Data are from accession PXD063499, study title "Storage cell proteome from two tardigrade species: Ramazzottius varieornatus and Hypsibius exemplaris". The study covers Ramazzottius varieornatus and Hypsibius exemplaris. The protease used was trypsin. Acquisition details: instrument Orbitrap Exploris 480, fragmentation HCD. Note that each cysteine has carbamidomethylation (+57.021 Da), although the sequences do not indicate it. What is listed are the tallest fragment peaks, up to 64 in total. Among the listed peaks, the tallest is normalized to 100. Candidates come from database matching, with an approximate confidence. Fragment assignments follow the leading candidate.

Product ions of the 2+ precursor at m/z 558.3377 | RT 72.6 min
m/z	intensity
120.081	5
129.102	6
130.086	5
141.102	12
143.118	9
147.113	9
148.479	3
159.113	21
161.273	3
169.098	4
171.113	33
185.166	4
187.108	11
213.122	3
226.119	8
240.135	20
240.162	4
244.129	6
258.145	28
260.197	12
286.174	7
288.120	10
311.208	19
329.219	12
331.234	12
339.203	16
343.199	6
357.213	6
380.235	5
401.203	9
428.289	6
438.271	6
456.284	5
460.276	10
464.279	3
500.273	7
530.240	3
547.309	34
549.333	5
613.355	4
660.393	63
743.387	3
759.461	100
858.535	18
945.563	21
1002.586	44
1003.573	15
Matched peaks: 759.461 -> y7, 660.393 -> y6, 1002.586 -> y10, 547.309 -> y5, 171.113 -> b2, 258.145 -> b3, 945.563 -> y9, 159.113 -> internal-SV-CO, 240.135 -> b3-H2O, 858.535 -> y8, 339.203 -> b4-H2O, 260.197 -> y2, 331.234 -> y3, 329.219 -> a4, 187.108 -> internal-SV, 288.120 -> internal-SEA, 460.276 -> y4, 401.203 -> internal-ISEA, 143.118 -> a2, 147.113 -> y1, 226.119 -> internal-GSV-H2O, 286.174 -> internal-SVV, 428.289 -> a5, 343.199 -> internal-GSVV, 244.129 -> internal-GSV, 438.271 -> b5-H2O, 129.102 -> y1-H2O, 357.213 -> b4, 456.284 -> b5, 130.086 -> y1-NH3, 549.333 -> precursor-H2O^2+, 380.235 -> y7^2+, 169.098 -> internal-SV-H2O, 464.279 -> y9-H2O^2+
Best candidate: LGSVVISEALK
Confidence: almost certain
Mods: none
Elemental formula: C50H90N12O16
Precursor mass error: +1.0 ppm
Bonds covered: 10 of 10
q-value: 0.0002